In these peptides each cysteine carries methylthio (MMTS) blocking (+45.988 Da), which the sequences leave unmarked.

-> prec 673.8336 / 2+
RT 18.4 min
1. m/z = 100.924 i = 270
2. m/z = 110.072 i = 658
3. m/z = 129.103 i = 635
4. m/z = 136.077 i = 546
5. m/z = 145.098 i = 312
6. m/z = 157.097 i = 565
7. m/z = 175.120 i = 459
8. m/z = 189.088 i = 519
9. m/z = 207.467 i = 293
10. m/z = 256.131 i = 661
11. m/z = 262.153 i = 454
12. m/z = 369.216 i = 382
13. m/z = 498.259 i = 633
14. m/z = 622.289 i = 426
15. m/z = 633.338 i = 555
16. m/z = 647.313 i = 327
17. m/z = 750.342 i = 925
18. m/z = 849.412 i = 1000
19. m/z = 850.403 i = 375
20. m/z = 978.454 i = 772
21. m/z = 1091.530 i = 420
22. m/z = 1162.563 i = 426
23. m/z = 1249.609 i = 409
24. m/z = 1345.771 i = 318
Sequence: PSALEVQGTSDSR [99%]
Chemical formula: C54H91N17O23 | Precursor mass error: +3.9 ppm | Intensity explained: 62% | Backbone bonds with an ion: 8 of 12 | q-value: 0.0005 | Source protein: Tyrosine--tRNA ligase, mitochondrial (MSY1, P48527) | Protein positions: 40-52 | Taxon: Saccharomyces cerevisiae | Observed mass: 1345.653 Da
Fragment matches: a2 = 157.097; y1 = 175.120; int TS = 189.088; b3 = 256.131; y2 = 262.153; b4 = 369.216; b5 = 498.259; y6 = 622.289; y7 = 750.342; y8 = 849.412; y9 = 978.454; y10 = 1091.530; y12 = 1249.609

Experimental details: The sample was obtained from Saccharomyces cerevisiae. Protease used: trypsin.